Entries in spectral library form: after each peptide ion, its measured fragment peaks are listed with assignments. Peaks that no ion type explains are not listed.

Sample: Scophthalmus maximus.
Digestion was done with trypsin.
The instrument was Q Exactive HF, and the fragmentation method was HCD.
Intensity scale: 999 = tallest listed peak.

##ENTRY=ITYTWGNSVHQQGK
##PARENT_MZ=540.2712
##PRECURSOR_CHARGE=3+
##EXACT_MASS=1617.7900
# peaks
110.071 | 91 "Imm-H"
129.102 | 188 "y1-H2O"
130.086 | 72 "y1-NH3"
136.076 | 999 "Imm-Y"
147.113 | 141 "y1"
159.092 | 619 "Imm-W"
187.144 | 941 "a2"
197.129 | 177 "b2-H2O"
204.134 | 250 "y2"
215.139 | 555 "b2"
237.123 | 704 "internal-TY-CO"
247.108 | 56 "internal-TY-H2O"
260.139 | 278 "internal-TW-CO"
265.118 | 359 "internal-TY"
288.135 | 166 "internal-TW"
315.169 | 69 "y3-NH3"
332.192 | 120 "y3"
348.155 | 82 "internal-TYT-H2O"
360.192 | 106 "b3-H2O"
366.166 | 92 "internal-TYT"
442.242 | 88 "y4-H2O"
443.223 | 123 "y4-NH3"
449.230 | 59 "y8^2"
460.253 | 175 "y4"
469.227 | 54 "y9-NH3^2"
477.740 | 283 "y9^2"
562.269 | 333 "y10-NH3^2"
570.781 | 683 "y10^2"
597.310 | 449 "y5"
612.300 | 97 "y11-H2O^2"
612.793 | 156 "y11-NH3^2"
621.304 | 642 "y11^2"
693.827 | 78 "y12-H2O^2"
694.329 | 145 "y12-NH3^2"
696.379 | 130 "y6"
702.836 | 339 "y12^2"
744.356 | 115 "y13-H2O^2"
744.847 | 94 "y13-NH3^2"
753.361 | 221 "y13^2"
783.410 | 204 "y7"
880.423 | 59 "y8-NH3"
897.453 | 197 "y8"
937.446 | 179 "y9-NH3"
954.476 | 870 "y9"
1123.535 | 52 "y10-NH3"
1140.554 | 369 "y10"
1241.603 | 145 "y11"
//
Probability correct: 99%